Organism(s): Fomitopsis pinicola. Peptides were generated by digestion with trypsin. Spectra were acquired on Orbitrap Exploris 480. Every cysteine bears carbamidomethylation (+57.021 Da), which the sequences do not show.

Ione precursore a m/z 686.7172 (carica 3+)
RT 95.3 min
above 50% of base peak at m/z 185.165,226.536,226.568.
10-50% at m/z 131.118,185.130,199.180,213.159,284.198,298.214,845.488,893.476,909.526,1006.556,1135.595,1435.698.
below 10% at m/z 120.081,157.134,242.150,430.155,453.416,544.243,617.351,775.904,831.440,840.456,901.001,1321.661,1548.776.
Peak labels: {"617.351": "y4", "893.476": "y6", "1006.556": "y7", "1135.595": "y8", "1321.661": "y10", "1435.698": "y11", "1548.776": "y12", "831.440": "y13++", "213.159": "b2", "284.198": "b3", "185.165": "a2", "298.214": "int IAL", "430.155": "int NDAE", "120.081": "imm(F)"}
Candidate sequences:
* VIALILNDAELFEQWKR | 0.99
Mods: none | Mass error: -0.6 ppm | Bonds covered: 10 of 16 | Measured neutral mass: 2057.130 Da